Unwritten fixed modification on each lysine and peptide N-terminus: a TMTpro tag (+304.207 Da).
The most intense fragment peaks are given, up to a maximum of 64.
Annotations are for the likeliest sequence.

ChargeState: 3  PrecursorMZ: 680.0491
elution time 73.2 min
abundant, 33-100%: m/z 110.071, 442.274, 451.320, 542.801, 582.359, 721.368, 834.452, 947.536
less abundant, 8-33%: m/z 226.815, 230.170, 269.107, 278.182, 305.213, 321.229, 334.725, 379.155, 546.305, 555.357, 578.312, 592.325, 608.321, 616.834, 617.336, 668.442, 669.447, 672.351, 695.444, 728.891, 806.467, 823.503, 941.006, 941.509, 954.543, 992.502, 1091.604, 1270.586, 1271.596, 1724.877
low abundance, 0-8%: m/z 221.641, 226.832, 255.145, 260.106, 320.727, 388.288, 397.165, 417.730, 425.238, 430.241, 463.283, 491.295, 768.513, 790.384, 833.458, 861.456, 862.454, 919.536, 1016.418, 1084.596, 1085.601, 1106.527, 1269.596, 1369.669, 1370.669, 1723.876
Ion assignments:
  110.07 immonium H
  260.11 int MQ
  269.11 int HM
  305.21 tag ion
  397.17 int HMQ
  451.32 y1
  463.28 b2
  542.80 b7^2
  546.31 y6^2
  582.36 y2
  592.33 b3
  608.32 b8^2
  672.35 b9^2
  695.44 y3
  721.37 b4
  728.89 b10^2
  823.50 y4
  834.45 b5
  919.54 a6
  947.54 b6
  954.54 y5
  1084.60 b7
  1085.60 b7 iso1
  1091.60 y6
Putative IDs:
1. GTEELIHMQIMK: 99%
Elemental formula: C77[13C]14H154N18[15N]4O25S2; Precursor error: +0.3 ppm; Share of listed intensity explained: 63%; Cleavages seen: 10 of 11; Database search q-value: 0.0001; Protein: Uncharacterized protein (Bd3742, Q6MH21); Residues: 159-170; Taxon: Bdellovibrio bacteriovorus; Order not fixed by the main ion series: G1-T2

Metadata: Organism(s): Bdellovibrio bacteriovorus HD100. The sample: strain: HD100 and K-12 MG1655; material: cell pellet; genotype: wild type; medium: Ca/HEPES buffer. Protease used: trypsin. Data were collected on Orbitrap Fusion Lumos.